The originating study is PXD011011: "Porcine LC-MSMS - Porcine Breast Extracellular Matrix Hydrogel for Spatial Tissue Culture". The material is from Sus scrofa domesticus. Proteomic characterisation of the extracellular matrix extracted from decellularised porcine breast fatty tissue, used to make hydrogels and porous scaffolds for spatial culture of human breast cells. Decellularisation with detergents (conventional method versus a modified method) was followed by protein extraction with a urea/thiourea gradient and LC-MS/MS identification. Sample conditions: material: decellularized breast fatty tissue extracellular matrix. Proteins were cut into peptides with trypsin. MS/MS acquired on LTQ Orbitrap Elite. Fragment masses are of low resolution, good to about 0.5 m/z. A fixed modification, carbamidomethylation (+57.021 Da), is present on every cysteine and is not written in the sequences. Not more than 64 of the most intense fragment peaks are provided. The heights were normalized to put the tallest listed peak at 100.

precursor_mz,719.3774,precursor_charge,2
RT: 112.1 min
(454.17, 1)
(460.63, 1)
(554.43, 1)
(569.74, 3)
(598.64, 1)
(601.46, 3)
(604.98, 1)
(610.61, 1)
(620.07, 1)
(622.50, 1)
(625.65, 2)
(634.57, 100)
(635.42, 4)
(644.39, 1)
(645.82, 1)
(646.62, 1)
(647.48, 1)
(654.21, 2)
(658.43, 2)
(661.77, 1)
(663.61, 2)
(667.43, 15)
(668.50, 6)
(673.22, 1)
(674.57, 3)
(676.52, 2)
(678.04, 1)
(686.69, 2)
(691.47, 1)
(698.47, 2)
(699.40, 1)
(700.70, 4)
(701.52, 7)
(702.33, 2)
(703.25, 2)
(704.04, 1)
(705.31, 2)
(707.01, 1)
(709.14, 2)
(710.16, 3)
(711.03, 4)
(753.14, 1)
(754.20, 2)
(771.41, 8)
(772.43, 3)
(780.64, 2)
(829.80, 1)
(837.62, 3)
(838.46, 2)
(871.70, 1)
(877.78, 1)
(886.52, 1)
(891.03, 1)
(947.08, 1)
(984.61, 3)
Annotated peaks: {"667.43": "y7", "780.64": "y8", "837.62": "y9", "984.61": "y10", "634.57": "y13^2", "601.46": "b6", "658.43": "b7", "771.41": "b8", "668.50": "y7 M+1", "772.43": "b8 M+1", "838.46": "y9 M+1"}
ID: GIPGEFGLP(+15.99)GPAGPR
Estimated confidence: 35%
Not ruled out: other (confidence 65%)
Observed mass: 1436.740 Da